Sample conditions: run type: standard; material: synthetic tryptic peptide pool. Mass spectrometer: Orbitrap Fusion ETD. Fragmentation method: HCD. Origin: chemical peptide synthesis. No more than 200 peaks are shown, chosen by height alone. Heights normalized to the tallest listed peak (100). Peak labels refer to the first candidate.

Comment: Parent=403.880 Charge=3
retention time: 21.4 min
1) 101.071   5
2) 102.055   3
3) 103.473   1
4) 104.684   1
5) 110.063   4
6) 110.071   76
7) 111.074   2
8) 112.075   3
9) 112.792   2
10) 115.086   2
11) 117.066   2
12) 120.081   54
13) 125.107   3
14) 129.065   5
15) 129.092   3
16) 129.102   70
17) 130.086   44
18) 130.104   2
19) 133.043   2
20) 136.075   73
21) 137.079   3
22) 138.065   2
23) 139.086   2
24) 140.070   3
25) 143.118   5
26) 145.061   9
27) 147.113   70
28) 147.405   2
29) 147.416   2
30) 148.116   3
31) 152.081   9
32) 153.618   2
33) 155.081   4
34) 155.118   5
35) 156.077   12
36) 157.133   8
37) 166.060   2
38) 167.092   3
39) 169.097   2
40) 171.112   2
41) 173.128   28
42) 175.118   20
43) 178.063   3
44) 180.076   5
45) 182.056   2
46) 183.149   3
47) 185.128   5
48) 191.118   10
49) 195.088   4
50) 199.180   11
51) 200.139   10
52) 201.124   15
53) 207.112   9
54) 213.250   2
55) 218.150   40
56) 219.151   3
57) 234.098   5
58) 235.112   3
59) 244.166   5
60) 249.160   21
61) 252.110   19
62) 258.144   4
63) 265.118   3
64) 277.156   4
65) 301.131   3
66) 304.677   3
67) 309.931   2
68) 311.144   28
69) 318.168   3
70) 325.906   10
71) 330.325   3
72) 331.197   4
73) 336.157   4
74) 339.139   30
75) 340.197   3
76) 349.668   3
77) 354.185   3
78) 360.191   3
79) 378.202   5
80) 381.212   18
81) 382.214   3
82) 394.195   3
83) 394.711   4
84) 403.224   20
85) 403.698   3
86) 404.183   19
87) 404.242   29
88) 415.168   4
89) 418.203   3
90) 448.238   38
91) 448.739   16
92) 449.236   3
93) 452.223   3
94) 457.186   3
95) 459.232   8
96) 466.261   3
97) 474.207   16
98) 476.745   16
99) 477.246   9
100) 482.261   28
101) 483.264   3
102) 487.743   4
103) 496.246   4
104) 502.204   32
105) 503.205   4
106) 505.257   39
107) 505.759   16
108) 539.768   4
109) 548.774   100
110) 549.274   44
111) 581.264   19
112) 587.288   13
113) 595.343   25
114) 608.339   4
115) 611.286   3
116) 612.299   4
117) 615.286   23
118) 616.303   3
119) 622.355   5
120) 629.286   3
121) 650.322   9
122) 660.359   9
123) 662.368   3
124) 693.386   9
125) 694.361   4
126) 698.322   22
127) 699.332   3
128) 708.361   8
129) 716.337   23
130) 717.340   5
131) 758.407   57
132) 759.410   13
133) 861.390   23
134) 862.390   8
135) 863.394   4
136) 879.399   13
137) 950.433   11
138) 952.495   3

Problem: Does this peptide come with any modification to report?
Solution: None to report.

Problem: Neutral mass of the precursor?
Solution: (m/z − 1.00728) × 3 = 1208.618 Da.

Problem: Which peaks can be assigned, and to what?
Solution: 110.071 [immonium H] | 111.074 [immonium H M+1] | 117.066 [SG-CO internal] | 129.102 [y1-H2O] | 130.086 [y1-NH3] | 130.104 [y1-H2O M+1] | 136.075 [immonium Y] | 137.079 [immonium Y M+1] | 145.061 [SG internal] | 147.113 [y1] | 148.116 [y1 M+1] | 167.092 [GH-CO internal] | 173.128 [a2] | 195.088 [GH internal] | 200.139 [y2-H2O] | 201.124 [b2] | 207.112 [YA-CO internal] | 218.150 [y2] | 219.151 [y2 M+1] | 235.112 [YA internal] | 249.160 [YI-CO internal] | 252.110 [GGH internal] | 258.144 [b3] | 265.118 [TY internal] | 277.156 [YI internal] | 301.131 [HY internal] | 318.168 [y8^3] | 336.157 [TYA internal] | 339.139 [SGGH internal] | 360.191 [YIT-H2O internal] | 378.202 [YIT internal] | 381.212 [y3] | 382.214 [y3 M+1] | 415.168 [GGHY internal] | 448.238 [y7^2] | 448.739 [y7^2 M+1] | 449.236 [ITYA internal] | 452.223 [b5] | 476.745 [y8^2] | 477.246 [y8^2 M+1] | 482.261 [y4] | 483.264 [y4 M+1] | 487.743 [b9-H2O^2] | 496.246 [y9-H2O^2] | 505.257 [y9^2] | 505.759 [y9^2 M+1] | 539.768 [y10-H2O^2] | 548.774 [y10^2] | 549.274 [y10^2 M+1] | 587.288 [a6] | 595.343 [y5] | 615.286 [b6] | 758.407 [y6] | 759.410 [y6 M+1] | 952.495 [y8]

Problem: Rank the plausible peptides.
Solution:
- LSGGHYITYAK - secure